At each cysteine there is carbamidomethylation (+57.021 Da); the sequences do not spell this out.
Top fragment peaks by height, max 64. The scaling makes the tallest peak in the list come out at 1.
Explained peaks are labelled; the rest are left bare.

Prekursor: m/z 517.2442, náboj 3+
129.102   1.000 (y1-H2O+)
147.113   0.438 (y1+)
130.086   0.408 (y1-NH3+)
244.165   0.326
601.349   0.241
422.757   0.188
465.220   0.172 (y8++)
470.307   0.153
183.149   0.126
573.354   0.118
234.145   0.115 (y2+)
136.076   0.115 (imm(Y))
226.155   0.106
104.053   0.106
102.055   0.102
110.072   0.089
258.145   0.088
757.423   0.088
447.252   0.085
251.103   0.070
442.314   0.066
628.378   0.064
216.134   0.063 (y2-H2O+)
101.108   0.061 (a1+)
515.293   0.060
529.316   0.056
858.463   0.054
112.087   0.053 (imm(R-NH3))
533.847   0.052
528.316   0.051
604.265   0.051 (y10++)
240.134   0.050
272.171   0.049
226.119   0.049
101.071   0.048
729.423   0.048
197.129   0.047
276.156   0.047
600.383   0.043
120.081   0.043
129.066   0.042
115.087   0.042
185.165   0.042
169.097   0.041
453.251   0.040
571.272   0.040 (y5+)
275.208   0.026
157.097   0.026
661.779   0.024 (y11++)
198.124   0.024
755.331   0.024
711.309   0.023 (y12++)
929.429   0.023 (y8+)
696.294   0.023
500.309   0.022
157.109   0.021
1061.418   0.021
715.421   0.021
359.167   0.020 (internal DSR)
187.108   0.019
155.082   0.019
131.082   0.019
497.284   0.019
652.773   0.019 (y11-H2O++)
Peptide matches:
- KVDYDSRDYSSSK [near certain, 99%]
Modifications: none
Backbone bonds with an ion: 7 of 12
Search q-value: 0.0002
Protein match: E3 ubiquitin-protein ligase RBBP6 (Rbbp6, P97868)

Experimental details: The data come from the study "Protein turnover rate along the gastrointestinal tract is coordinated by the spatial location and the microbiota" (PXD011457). The specimen is from Mus musculus. Sample details: fraction: SAX fraction pH 11. Protein cleavage by trypsin. Ion dissociation was performed by HCD.